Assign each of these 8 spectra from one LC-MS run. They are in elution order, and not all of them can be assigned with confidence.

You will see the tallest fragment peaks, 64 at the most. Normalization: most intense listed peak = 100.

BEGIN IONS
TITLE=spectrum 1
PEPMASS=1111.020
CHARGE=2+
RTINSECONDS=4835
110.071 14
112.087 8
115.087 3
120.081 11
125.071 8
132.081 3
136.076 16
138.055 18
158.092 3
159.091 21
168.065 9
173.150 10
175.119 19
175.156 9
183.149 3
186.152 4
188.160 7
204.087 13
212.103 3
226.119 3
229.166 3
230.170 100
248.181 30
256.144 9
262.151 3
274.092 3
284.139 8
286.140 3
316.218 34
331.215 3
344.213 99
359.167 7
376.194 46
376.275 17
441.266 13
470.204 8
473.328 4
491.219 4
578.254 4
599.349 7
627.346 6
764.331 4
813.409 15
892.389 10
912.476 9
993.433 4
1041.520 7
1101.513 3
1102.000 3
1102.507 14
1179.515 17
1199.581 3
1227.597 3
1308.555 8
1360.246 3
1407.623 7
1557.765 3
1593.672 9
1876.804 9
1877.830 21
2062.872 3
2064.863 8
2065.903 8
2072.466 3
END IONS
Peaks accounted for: 112.087 R-NH3 immonium | 158.092 y1-NH3 | 159.091 W immonium | 175.119 y1 | 230.170 tag ion | 256.144 int(PW-CO) | 262.151 y2 | 284.139 int(PW) | 286.140 int(GEV) | 316.218 a1 | 344.213 b1 | 359.167 y3-NH3 | 376.194 y3 | 441.266 b2 | 470.204 int(PWGE) | 491.219 y4 | 578.254 y5 | 599.349 a3 | 627.346 b3 | 764.331 y6 | 813.409 b5 | 892.389 y8 | 912.476 b6 | 993.433 y9 | 1041.520 b7 | 1101.513 p-H2O++ | 1102.000 p-NH3++ | 1102.507 p-NH3++ isotope | 1179.515 y10 | 1227.597 b8 | 1308.555 y11 | 1407.623 y12
Likeliest peptide: [TMT6plex]-NPWGEVEWTGAWSDNSR at M+1
Posterior probability: 0.99
Mods: a TMT 6/10/11-plex tag on the N-terminus
Chemical formula: C96[13C]4H139N26[15N]O31
Monoisotopic mass: 2219.0235 Da
Bond coverage: 14 of 16
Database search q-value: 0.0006
Observed mass: 2220.025 Da (M+1 peak)

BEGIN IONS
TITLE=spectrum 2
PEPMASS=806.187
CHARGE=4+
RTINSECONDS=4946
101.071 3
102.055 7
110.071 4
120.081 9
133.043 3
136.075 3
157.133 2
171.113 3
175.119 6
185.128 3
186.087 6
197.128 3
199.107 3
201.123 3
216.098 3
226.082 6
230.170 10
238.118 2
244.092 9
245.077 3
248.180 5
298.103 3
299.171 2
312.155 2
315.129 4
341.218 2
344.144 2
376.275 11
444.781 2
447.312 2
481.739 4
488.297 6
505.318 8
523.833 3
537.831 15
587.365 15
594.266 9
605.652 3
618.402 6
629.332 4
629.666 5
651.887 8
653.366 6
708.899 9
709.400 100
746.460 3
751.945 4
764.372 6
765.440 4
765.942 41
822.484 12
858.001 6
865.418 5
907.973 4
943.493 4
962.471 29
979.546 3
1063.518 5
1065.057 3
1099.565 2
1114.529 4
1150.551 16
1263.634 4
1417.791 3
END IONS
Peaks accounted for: 102.055 E immonium | 133.043 C(cam) immonium | 157.133 int(LA-CO) | 171.113 int(GI) | 175.119 y1 | 185.128 int(LA) | 186.087 int(AN) | 199.107 int(TP) | 201.123 int(IS) | 216.098 int(NE-CO) | 226.082 int(NE-H2O) | 230.170 tag ion | 244.092 int(NE) | 245.077 int(ED) | 299.171 int(LAN) | 315.129 int(ANE) | 344.144 int(VED) | 444.781 b4++ | 481.739 y9++ | 488.297 b5++ | 537.831 b6++ | 587.365 b7++ | 594.266 y5 | 651.887 b8++ | 709.400 b9++ | 764.372 y7 | 765.942 b10++ | 822.484 b11++ | 858.001 b12++ | 865.418 y8 | 962.471 y9 | 979.546 b14++ | 1063.518 y10 | 1150.551 y11 | 1263.634 y12 | 1417.791 b9
Likeliest peptide: [TMT6plex]-K[TMT6plex]ATESVVEDILANEISTPTGISATC[Carbamidomethyl]R at M+1
Posterior probability: 0.99
Mods: a TMT 6/10/11-plex tag on the N-terminus, a TMT 6/10/11-plex tag on K1 and carbamidomethylation on C25
Chemical formula: C131[13C]8H236N34[15N]2O48S
Monoisotopic mass: 3219.7063 Da
Bond coverage: 17 of 25
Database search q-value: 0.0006
Observed mass: 3220.719 Da (M+1 peak)

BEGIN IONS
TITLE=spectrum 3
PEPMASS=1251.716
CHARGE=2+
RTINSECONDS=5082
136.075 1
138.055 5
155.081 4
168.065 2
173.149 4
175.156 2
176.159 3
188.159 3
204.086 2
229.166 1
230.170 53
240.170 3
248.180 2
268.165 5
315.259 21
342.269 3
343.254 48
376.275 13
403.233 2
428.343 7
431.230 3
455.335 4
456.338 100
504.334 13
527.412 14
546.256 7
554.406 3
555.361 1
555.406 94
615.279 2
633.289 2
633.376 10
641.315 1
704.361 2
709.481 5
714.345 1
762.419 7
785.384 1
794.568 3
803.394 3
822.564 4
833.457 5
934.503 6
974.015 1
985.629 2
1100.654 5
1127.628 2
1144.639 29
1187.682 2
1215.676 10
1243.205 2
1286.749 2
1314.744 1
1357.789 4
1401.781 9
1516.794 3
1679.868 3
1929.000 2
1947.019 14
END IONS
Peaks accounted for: 136.075 Y immonium | 155.081 int(PG) | 230.170 tag ion | 268.165 int(PGI) | 315.259 a1 | 343.254 b1 | 376.275 y1 | 428.343 a2 | 431.230 int(PGIY) | 456.338 b2 | 504.334 y2 | 527.412 a3 | 546.256 int(PGIYD) | 555.406 b3 | 633.289 int(PGIYDS) | 633.376 y3 | 641.315 int(PLTAEE) | 709.481 b5 | 762.419 y4 | 794.568 a6 | 822.564 b6 | 833.457 y5 | 934.503 y6 | 974.015 y16++ | 985.629 b7 | 1100.654 b8 | 1144.639 y8 | 1187.682 b9 | 1215.676 y9 | 1286.749 b10 | 1314.744 y10 | 1357.789 b11 | 1401.781 y11 | 1516.794 y12 | 1679.868 y13 | 1929.000 y16-H2O | 1947.019 y16
Likeliest peptide: [TMT6plex]-ILVPGIYDSVAPLTAEEQK[TMT6plex] at M+1
Posterior probability: 0.99
Mods: a TMT 6/10/11-plex tag on the N-terminus and a TMT 6/10/11-plex tag on K19
Chemical formula: C109[13C]8H191N23[15N]2O34
Monoisotopic mass: 2500.4194 Da
Bond coverage: 16 of 18
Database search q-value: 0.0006
Observed mass: 2501.417 Da (M+1 peak)

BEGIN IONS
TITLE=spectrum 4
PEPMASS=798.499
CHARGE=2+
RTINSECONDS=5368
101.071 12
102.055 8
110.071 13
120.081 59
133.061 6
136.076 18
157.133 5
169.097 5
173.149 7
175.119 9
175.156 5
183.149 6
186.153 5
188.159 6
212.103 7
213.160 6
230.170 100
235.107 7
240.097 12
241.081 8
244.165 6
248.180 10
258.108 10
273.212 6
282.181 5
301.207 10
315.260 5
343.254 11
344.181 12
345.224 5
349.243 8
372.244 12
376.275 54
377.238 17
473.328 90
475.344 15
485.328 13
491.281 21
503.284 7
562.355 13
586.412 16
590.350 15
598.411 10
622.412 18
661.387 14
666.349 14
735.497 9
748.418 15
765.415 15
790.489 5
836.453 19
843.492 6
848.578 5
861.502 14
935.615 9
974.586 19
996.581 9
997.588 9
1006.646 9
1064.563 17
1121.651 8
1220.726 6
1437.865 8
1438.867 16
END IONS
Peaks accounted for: 120.081 F immonium | 230.170 tag ion | 349.243 a1 | 376.275 y1 | 377.238 b1 | 475.344 y2 | 491.281 b2 | 562.355 a3 | 590.350 b3 | 622.412 y3 | 661.387 b4 | 735.497 y4 | 748.418 b5 | 843.492 b6-H2O | 848.578 y5 | 861.502 b6 | 935.615 y6 | 974.586 b7 | 1006.646 y7 | 1121.651 b8 | 1220.726 b9
Likeliest peptide: [TMT6plex]-FNVASLLFVK[TMT6plex]
Posterior probability: 0.99
Mods: a TMT 6/10/11-plex tag on the N-terminus and a TMT 6/10/11-plex tag on K10
Chemical formula: C72[13C]8H128N14[15N]2O17
Monoisotopic mass: 1594.9852 Da
Bond coverage: 9 of 9
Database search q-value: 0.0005
Observed mass: 1594.983 Da

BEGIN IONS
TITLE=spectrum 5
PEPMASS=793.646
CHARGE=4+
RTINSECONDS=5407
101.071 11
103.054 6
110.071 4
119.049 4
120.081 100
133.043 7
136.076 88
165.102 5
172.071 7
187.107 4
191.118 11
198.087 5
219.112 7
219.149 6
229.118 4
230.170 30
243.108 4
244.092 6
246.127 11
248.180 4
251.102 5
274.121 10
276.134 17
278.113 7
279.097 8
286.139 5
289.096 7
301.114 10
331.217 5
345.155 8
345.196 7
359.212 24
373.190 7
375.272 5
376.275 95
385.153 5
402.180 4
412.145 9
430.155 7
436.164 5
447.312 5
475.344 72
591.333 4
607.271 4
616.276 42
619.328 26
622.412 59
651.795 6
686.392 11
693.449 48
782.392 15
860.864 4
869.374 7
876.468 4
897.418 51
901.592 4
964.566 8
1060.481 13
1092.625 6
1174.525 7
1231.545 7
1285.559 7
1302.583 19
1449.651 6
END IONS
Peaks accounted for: 101.071 Q immonium | 120.081 F immonium | 133.043 C(cam) immonium | 136.076 Y immonium | 172.071 int(NG) | 191.118 int(AF-CO) | 219.112 int(AF) | 229.118 int(VE) | 230.170 tag ion | 243.108 int(NGA) | 244.092 int(AGD) | 246.127 int(C[Carbamidomethyl]L-CO) | 251.102 int(YD-CO) | 274.121 int(C[Carbamidomethyl]L) | 276.134 int(FQ) | 278.113 int(YN) | 279.097 int(YD) | 286.139 int(VEG) | 289.096 int(QC[Carbamidomethyl]) | 301.114 int(GAGD) | 331.217 a1 | 359.212 b1 | 373.190 int(C[Carbamidomethyl]LV) | 376.275 y1 | 402.180 int(QC[Carbamidomethyl]L) | 436.164 int(FQC[Carbamidomethyl]) | 475.344 y2 | 591.333 a3 | 619.328 b3 | 622.412 y3 | 693.449 y4 | 782.392 b4 | 897.418 b5 | 964.566 y7 | 1060.481 b6 | 1092.625 y9 | 1174.525 b7 | 1231.545 b8 | 1285.559 b9-NH3 | 1302.583 b9 | 1449.651 b10
Likeliest peptide: [TMT6plex]-EPYYDYNGAFQC[Carbamidomethyl]LVEGAGDVAFVK[TMT6plex] at M+1
Posterior probability: 0.99
Mods: a TMT 6/10/11-plex tag on the N-terminus, carbamidomethylation on C12 and a TMT 6/10/11-plex tag on K24
Chemical formula: C140[13C]8H214N30[15N]2O43S
Monoisotopic mass: 3169.5472 Da
Bond coverage: 15 of 23
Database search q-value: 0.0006
Observed mass: 3170.555 Da (M+1 peak)

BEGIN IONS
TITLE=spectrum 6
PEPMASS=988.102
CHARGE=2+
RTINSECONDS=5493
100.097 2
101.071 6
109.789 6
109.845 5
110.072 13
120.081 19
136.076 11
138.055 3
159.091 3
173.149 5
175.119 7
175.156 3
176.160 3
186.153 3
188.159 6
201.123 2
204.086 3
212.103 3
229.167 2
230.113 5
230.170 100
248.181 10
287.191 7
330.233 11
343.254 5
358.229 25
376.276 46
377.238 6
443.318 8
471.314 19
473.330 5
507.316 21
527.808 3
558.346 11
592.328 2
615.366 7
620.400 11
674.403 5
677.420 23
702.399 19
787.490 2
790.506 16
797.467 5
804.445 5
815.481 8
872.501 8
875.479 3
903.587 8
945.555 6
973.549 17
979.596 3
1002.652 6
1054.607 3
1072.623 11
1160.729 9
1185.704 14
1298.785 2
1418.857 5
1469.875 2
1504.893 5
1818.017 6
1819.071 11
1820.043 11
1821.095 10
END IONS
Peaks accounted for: 201.123 int(LS) | 230.170 tag ion | 287.191 b1 | 330.233 a2 | 358.229 b2 | 376.276 y1 | 443.318 a3 | 471.314 b3 | 507.316 y2 | 558.346 b4 | 615.366 b5 | 620.400 y3 | 674.403 a6 | 677.420 y4 | 702.399 b6 | 787.490 a7 | 790.506 y5 | 797.467 b7-H2O | 815.481 b7 | 872.501 b8 | 903.587 y6 | 945.555 a9 | 973.549 b9 | 979.596 p-NH3++ | 1002.652 y7 | 1054.607 b10-H2O | 1072.623 b10 | 1160.729 y9 | 1185.704 b11 | 1298.785 b12 | 1504.893 y13
Likeliest peptide: [TMT6plex]-GALSGSLGTVILGLMK[TMT6plex]
Posterior probability: 0.75
Observed mass: 1974.189 Da

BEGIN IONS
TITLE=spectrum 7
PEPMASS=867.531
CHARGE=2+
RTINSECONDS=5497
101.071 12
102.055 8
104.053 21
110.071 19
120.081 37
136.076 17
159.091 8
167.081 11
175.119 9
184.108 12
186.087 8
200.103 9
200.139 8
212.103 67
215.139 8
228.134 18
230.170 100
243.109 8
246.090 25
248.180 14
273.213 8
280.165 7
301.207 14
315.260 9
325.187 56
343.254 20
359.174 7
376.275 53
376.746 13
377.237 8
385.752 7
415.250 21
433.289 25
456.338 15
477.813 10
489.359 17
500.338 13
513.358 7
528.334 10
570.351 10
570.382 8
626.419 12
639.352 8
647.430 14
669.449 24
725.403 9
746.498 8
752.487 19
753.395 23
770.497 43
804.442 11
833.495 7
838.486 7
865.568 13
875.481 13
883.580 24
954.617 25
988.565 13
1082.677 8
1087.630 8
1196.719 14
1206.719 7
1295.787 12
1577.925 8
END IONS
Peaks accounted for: 102.055 E immonium | 120.081 F immonium | 230.170 tag ion | 273.213 a1 | 301.207 b1 | 376.275 y1 | 415.250 b2 | 489.359 y2 | 500.338 a3 | 528.334 b3 | 647.430 y4 | 746.498 y5 | 804.442 b5 | 875.481 b6 | 988.565 b7 | 1087.630 b8 | 1206.719 y9
Likeliest peptide: [TMT6plex]-ANIFEALVGTLK[TMT6plex]
Posterior probability: 0.99
Mods: a TMT 6/10/11-plex tag on the N-terminus and a TMT 6/10/11-plex tag on K12
Chemical formula: C75[13C]8H138N16[15N]2O21
Monoisotopic mass: 1733.0493 Da
Bond coverage: 9 of 11
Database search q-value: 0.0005
Observed mass: 1733.047 Da

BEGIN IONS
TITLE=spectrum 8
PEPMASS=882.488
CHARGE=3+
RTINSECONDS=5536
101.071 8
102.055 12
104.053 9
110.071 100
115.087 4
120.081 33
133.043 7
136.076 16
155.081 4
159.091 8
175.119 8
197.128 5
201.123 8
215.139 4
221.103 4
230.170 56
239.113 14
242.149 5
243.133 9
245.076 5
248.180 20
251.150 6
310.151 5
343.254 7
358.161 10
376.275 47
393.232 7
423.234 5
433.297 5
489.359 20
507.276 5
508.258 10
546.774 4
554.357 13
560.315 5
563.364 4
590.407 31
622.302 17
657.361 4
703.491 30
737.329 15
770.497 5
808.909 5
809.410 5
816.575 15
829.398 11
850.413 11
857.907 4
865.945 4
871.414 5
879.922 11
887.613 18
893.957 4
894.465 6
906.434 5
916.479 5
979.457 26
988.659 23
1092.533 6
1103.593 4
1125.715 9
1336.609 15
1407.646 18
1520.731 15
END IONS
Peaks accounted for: 102.055 E immonium | 110.071 H immonium | 136.076 Y immonium | 197.128 int(LT-H2O) | 215.139 int(LT) | 221.103 int(HT-H2O) | 230.170 tag ion | 239.113 int(HT) | 243.133 int(LE) | 245.076 int(ED) | 251.150 int(IH) | 310.151 int(HTA) | 358.161 int(DLE) | 376.275 y1 | 393.232 b1 | 423.234 int(AIHT) | 489.359 y2 | 507.276 b2 | 554.357 y8-H2O++ | 563.364 y8++ | 590.407 y3 | 622.302 b3 | 703.491 y4 | 737.329 b4 | 816.575 y5 | 829.398 b12++ | 850.413 b5 | 871.414 b13-NH3++ | 879.922 b13++ | 887.613 y6 | 906.434 b14-H2O++ | 979.457 b6 | 988.659 y7 | 1092.533 b7 | 1125.715 y8 | 1336.609 b9 | 1407.646 b10 | 1520.731 b11
Likeliest peptide: [TMT6plex]-YNN[Deamidated]DLELEDAIHTAILTLK[TMT6plex]
Posterior probability: 0.60
Alternatives: [TMT6plex]-YN[Deamidated]NDLELEDAIHTAILTLK[TMT6plex] (confidence 0.35)
The site of the modification is ambiguous.
Observed mass: 2644.442 Da

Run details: This sample is of Oreochromis niloticus niloticus origin. Tissue lysis in urea/SDS, reduction, alkylation, trypsin digestion, TMT labelling, pooling, high-pH reversed-phase fractionation, then nanoLC C18 with Q Exactive MS/MS (m/z 350-1300). The sample: fraction: 10. The protease used was trypsin. The peptide ions were fragmented by HCD; the mass spectrometer was Q Exactive.